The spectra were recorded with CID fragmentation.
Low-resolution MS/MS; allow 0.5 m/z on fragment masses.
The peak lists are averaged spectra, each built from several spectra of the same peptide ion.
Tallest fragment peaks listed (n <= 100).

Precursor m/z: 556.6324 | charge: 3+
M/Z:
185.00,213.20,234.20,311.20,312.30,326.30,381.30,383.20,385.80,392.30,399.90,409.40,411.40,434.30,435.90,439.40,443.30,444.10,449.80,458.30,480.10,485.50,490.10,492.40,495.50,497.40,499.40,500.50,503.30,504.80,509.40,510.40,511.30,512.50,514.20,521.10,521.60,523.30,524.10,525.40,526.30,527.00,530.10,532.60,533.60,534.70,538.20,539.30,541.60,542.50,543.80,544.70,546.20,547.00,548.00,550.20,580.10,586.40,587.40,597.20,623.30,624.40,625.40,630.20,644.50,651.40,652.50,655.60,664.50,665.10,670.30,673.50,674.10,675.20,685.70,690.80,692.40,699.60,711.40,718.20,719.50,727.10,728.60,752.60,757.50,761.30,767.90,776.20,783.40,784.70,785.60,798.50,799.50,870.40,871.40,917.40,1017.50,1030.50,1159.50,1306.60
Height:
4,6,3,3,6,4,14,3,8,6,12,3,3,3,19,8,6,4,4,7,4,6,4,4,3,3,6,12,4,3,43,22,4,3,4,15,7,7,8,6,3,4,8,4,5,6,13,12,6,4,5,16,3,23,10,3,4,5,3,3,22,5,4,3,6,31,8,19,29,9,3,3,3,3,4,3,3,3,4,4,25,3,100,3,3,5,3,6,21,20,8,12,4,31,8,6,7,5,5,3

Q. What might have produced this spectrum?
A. VLKPGGVFSC[Carbamidomethyl]LEFSK
Certainty: very high, 99%

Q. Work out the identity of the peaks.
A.
  213.20 b2
  234.20 y2
  326.30 b7++
  381.30 y3
  399.90 b8++
  435.90 y7++
  443.30 b9++
  509.40 y8++
  523.30 b10++
  623.30 y5
  624.40 y5 13C
  644.50 b12++
  651.40 b7
  652.50 b7 13C
  664.50 y12++
  719.50 y13-H2O++
  728.60 y13++
  783.40 y6
  784.70 y14++
  798.50 b8
  799.50 b8 13C
  870.40 y7
  871.40 y7 13C
  1017.50 y8

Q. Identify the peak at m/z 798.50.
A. m/z 798.50 represents b8, namely the first 8 residues (VLKPGGVF), charge 1+.

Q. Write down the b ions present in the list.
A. b2, b7, b8, b9, b10 and b12.

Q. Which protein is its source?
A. 2-methoxy-6-polyprenyl-1,4-benzoquinol methylase, mitochondrial (coq5, P87230), residues 210 to 224.

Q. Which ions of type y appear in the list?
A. y2, y3, y5, y6, y7, y8, y12, y13 and y14.